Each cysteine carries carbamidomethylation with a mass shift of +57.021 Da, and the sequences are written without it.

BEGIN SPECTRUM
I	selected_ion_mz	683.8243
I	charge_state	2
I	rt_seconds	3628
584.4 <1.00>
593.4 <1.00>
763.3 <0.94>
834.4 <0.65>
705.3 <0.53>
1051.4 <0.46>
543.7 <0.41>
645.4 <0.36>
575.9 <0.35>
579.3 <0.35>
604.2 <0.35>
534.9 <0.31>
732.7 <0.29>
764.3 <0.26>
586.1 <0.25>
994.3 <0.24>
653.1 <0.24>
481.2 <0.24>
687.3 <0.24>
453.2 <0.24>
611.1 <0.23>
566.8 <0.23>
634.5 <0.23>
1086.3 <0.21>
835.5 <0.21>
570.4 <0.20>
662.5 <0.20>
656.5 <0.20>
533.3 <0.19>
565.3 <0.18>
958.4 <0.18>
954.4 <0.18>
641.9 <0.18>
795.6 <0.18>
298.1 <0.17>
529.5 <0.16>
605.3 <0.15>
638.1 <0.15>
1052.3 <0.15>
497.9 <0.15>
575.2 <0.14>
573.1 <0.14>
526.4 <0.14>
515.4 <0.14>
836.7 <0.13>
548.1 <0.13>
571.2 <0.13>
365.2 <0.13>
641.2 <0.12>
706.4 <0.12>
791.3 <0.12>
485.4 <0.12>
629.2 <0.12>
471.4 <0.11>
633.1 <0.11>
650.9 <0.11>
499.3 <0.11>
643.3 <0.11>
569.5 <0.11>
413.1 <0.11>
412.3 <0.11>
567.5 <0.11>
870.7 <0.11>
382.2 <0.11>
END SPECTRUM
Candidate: DTVGCATPRQVY
Estimated confidence: 0.99
PTMs: only the fixed ones; Elemental formula: C57H91N17O20S; Calculated mass: 1365.6347 Da; Error: -0.5 ppm; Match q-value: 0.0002; Protein: Homocitrate synthase, mitochondrial (lys4, Q9Y823); Residues: 196-207; Protein's organism: Schizosaccharomyces pombe; Neutral mass: 1365.634 Da; Order not fixed by the main ion series: D1-T2
Peak annotations:
- y4, 565.3
- y6 +TP, 763.3
- y6++, 382.2
- y7 +A, 834.4
- y8 +C, 994.3
- y9 +G, 1051.4
- y9++, 526.4
- y10++ +V, 575.9
- b6, 604.2
- b7 +T, 705.3
- b9 +PR, 958.4
- b10 +Q, 1086.3
- b10++, 543.7
- b11++ +V, 593.4
- b3-H2O, 298.1
- b6-H2O, 586.1
- b7-H2O, 687.3
- b6 iso1, 605.3
- b7 iso1, 706.4
- y6 iso1, 764.3
- y7 iso1, 835.5
- y9 iso1, 1052.3

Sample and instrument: organism=Schizosaccharomyces pombe OY26. The study compares proteases alternative to trypsin (elastase, AspN, GluC, chymotrypsin, proteinase K), alone or in sequential digestion with trypsin, for protein identification and sequence coverage in fission yeast whole cell lysates. The runs deposited here are replicate digests of one lysate with AspN or GluC. The peptides come from proteins digested with Asp-N. Instrument: LTQ Orbitrap Elite (fragmentation by CID). The fragment scans are low resolution (about ±0.5 m/z).